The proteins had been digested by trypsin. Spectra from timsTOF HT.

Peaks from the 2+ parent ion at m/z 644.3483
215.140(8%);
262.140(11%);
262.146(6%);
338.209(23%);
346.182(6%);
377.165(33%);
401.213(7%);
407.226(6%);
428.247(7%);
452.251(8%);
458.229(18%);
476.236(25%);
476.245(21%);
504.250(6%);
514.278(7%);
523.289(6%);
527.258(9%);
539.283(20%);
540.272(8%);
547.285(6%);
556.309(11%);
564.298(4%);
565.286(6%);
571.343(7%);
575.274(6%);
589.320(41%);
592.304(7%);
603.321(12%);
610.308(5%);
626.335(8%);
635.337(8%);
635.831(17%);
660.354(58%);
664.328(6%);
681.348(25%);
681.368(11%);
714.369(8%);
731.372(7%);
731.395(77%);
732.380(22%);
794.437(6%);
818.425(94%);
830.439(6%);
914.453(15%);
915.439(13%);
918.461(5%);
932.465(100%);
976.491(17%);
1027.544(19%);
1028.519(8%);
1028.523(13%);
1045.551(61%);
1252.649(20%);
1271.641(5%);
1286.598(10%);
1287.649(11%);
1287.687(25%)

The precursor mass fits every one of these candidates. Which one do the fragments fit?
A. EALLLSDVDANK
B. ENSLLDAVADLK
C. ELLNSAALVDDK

Choice C, ELLNSAALVDDK.

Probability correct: 99%
Interpreted peaks:
| m/z | ion |
|---|---|
| 932.465 | y9+ |
| 818.425 | y8+ |
| 731.395 | y7+ |
| 1045.551 | y10+ |
| 660.354 | y6+ |
| 589.320 | y5+ |
| 377.165 | y3+ |
| 476.236 | y4+ |
| 681.348 | b7-H2O+ |
| 338.209 | b3-H2O+ |
| 539.283 | b5-H2O+ |
| 1027.544 | y10-H2O+ |
| 458.229 | y4-H2O+ |
| 635.831 | prec-NH3++ |
| 914.453 | y9-H2O+ |
| 915.439 | y9-NH3+ |
| 1028.523 | y10-NH3+ |
| 262.140 | y2+ |
| 540.272 | b5-NH3+ |
| 452.251 | b4-H2O+ |
| 714.369 | y7-NH3+ |
| 635.337 | prec-H2O++ |
| 215.140 | a2+ |
| 514.278 | y10-H2O++ |
| 428.247 | int(LLNS) |
| 794.437 | b8-H2O+ |
| 523.289 | y10++ |
| 610.308 | b6-H2O+ |